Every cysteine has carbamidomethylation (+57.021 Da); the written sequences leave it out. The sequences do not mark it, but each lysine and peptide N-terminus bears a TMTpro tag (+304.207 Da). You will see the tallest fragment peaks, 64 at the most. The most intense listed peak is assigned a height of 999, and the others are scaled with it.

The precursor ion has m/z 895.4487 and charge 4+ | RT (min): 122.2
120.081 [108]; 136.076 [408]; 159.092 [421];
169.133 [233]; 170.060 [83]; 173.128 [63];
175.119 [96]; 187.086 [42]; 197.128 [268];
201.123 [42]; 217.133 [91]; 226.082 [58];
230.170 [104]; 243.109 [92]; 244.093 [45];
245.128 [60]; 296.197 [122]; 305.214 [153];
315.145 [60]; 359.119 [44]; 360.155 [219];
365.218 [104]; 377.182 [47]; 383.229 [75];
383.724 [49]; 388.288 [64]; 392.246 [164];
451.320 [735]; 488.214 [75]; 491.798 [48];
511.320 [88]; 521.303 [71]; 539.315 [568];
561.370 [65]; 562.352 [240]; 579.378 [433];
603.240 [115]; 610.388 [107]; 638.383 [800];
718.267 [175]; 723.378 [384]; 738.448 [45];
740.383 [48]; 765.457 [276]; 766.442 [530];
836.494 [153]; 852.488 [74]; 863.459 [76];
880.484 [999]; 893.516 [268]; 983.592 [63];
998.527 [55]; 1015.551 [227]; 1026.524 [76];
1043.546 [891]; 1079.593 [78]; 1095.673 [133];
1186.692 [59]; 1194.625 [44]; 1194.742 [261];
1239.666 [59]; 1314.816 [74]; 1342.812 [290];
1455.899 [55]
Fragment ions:
y1 +K 451.320
y2 +Q 579.378
y3 +W 765.457
y3++ 383.229
y4 +A 836.494
y5 +G 893.516
y6 +W 1079.593
y7 +D 1194.625
b1 +S 392.246
b2 +F 539.315
b3 +V 638.383
b4 +Q 766.442
b5 +N 880.484
b6 +Y 1043.546
b8 +PV 1239.666
y2-H2O 561.370
y2-NH3 562.352
b2-H2O 521.303
b5-NH3 863.459
b6-NH3 1026.524
a2 511.320
a3 610.388
a4 738.448
a5 852.488
a6 1015.551
int. PV-CO 169.133
int. SI-CO 173.128
int. PV 197.128
int. SI 201.123
int. PF-CO 217.133
int. QN 243.109
int. DQ 244.093
int. PF 245.128
int. PVV 296.197
int. WQ 315.145
int. DQD 359.119
int. DPF 360.155
int. PFDQ 488.214
int. PFDQD 603.240
int. PFDQDD 718.267
immonium F 120.081
immonium Y 136.076
immonium W 159.092
tag ion 305.214
Assignment: SFVQNYPVVSIEDPFDQDDWGAWQK
Match confidence: 99%
Monoisotopic mass: 3577.7651 Da | Intensity explained: 82% | Bond coverage: 14 of 24 | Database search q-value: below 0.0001 | Protein match: Alpha-enolase (Eno1, P17182) | Protein's organism: Mus musculus | Measured neutral mass: 3577.766 Da

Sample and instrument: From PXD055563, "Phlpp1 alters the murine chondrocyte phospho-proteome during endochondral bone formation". Organism: Mus musculus. Sample details: material: chondrocytes; extract: total protein (unenriched); fraction: 05. Protein digestion was performed with trypsin. Spectrometer: Orbitrap Fusion Lumos.